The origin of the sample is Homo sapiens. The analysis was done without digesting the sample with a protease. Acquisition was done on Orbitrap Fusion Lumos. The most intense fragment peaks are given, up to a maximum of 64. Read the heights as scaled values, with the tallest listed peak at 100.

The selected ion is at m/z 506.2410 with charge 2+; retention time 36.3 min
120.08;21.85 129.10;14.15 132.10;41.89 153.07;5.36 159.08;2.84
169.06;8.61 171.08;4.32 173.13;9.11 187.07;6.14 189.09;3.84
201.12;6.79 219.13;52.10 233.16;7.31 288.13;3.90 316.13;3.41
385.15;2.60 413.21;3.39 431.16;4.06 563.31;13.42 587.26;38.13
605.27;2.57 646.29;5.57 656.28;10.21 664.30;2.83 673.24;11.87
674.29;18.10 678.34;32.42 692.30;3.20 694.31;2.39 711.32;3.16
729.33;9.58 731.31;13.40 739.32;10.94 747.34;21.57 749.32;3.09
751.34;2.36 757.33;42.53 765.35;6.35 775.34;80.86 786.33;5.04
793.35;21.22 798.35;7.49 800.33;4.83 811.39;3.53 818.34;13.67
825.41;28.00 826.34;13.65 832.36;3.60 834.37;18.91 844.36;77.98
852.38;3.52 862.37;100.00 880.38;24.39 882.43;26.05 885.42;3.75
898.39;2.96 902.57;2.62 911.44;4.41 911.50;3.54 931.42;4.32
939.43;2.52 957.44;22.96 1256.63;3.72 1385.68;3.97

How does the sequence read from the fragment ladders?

The 2+ precursor ion, m/z 506.2410, has neutral mass 1010.467 Da.

y series | from C-terminus | start H2O + H+ (19.018):
y1 132.10: +113.08 = L/I
y2 219.13: +87.03 = S
y? 563.31: +344.18 = residues left unassigned
y? 678.34: +115.03 = D
y? 825.41: +147.07 = F
y? 882.43: +57.02 = G
How far from the last y ion to MH+? 129.04 = E

b ladder, starting at 1.007 for a proton, read from the N-terminus:
b? 187.07: +186.06 = a mass that would fit W, or A + D, or E + G
b? 605.27: +418.20 = residues left unassigned
b? 692.30: +87.03 = S
b? 793.35: +101.05 = T
b? 880.38: +87.03 = S
Subtract the last b ion from the whole peptide (MH+, less water): 113.08 = L/I

Between the cleavages of b 605.27 and y 563.31, by the precursor mass: 156.10 = R

We match the spectrum to EGFDRSTSL, calculated mass 1010.467 Da. Caveat: nothing in these steps tells L from I.

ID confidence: 99%
Ion assignments:
132.10	y1 +L
219.13	y2 +S
563.31	y5 +RST
678.34	y6 +D
825.41	y7 +F
413.21	y7++
882.43	y8 +G
187.07	b2 +EG
605.27	b5 +FDR
692.30	b6 +S
793.35	b7 +T
880.38	b8 +S
201.12	y2-H2O
169.06	b2-H2O
316.13	b3-H2O
431.16	b4-H2O
587.26	b5-H2O
674.29	b6-H2O
775.34	b7-H2O
862.37	b8-H2O
159.08	a2
664.30	a6
765.35	a7
852.38	a8
171.08	int(ST-H2O)
189.09	int(ST)
120.08	imm. F